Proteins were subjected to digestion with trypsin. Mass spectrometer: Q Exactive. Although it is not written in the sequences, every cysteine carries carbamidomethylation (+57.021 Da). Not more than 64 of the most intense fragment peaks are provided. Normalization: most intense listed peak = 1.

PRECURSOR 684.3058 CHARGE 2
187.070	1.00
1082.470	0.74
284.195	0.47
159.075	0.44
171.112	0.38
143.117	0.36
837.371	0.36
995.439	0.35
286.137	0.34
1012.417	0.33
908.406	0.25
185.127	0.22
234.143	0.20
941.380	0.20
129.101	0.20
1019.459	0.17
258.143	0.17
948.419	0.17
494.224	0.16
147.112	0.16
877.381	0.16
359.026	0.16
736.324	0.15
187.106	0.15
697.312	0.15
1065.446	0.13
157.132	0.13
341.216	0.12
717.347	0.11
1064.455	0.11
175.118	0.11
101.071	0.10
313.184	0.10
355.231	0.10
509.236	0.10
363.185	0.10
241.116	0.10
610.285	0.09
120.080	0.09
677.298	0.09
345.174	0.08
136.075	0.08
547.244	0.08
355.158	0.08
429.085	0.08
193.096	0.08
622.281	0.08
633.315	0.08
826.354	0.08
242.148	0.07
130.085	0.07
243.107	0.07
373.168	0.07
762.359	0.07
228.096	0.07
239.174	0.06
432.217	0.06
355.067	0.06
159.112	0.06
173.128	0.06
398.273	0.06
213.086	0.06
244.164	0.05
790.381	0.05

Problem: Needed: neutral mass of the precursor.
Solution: Multiplying (m/z − 1.00728) by 2 gives a neutral mass of 1366.597 Da.

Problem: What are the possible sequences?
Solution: DAVSSATNQMESK
Confidence: 99%

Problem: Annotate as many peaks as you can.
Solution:
* 101.071 = imm Q
* 129.101 = y(1)-H2O+
* 130.085 = y(1)-NH3+
* 143.117 = AV-CO internal
* 147.112 = y(1)+
* 159.075 = a(2)+
* 159.112 = VS-CO internal
* 171.112 = AV internal
* 187.070 = b(2)+
* 187.106 = VS internal
* 234.143 = y(2)+
* 243.107 = NQ internal
* 258.143 = a(3)+
* 286.137 = b(3)+
* 345.174 = y(3)-H2O+
* 355.158 = b(4)-H2O+
* 363.185 = y(3)+
* 373.168 = b(4)+
* 494.224 = y(4)+
* 622.281 = y(5)+
* 736.324 = y(6)+
* 837.371 = y(7)+
* 908.406 = y(8)+
* 995.439 = y(9)+
* 1064.455 = y(10)-H2O+
* 1065.446 = y(10)-NH3+
* 1082.470 = y(10)+

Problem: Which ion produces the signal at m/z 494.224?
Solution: Peak m/z 494.224 -> y(4)+: the last 4 residues (MESK), charge 1+.

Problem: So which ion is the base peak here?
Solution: The signal at m/z 187.070 is annotated b(2)+: the first 2 residues (DA), charge 1+.